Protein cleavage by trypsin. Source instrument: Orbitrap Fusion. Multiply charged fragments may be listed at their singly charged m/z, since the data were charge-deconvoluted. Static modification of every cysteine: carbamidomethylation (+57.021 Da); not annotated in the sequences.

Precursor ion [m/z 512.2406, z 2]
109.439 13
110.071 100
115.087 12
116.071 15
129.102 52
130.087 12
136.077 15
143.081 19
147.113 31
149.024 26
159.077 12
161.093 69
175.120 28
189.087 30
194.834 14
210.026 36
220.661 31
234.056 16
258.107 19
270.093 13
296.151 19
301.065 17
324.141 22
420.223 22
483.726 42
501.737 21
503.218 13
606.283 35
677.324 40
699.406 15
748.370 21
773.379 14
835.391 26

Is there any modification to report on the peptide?
None to report.

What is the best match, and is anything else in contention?
TSSAAGESWK
Certainty: confident

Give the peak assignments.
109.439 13 [unassigned]
110.071 100 [unassigned]
115.087 12 [unassigned]
116.071 15 [unassigned]
129.102 52 [y1-H2O]
130.087 12 [y1-NH3]
136.077 15 [unassigned]
143.081 19 [unassigned]
147.113 31 [y1]
149.024 26 [unassigned]
159.077 12 [unassigned]
161.093 69 [a2]
175.120 28 [unassigned]
189.087 30 [b2]
194.834 14 [unassigned]
210.026 36 [unassigned]
220.661 31 [unassigned]
234.056 16 [unassigned]
258.107 19 [b3-H2O]
270.093 13 [unassigned]
296.151 19 [unassigned]
301.065 17 [unassigned]
324.141 22 [unassigned]
420.223 22 [y3]
483.726 42 [unassigned]
501.737 21 [unassigned]
503.218 13 [unassigned]
606.283 35 [y5]
677.324 40 [y6]
699.406 15 [unassigned]
748.370 21 [y7]
773.379 14 [unassigned]
835.391 26 [y8]

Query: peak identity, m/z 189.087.
m/z 189.087 is identified as b2, representing the first 2 residues (TS), charge 1+.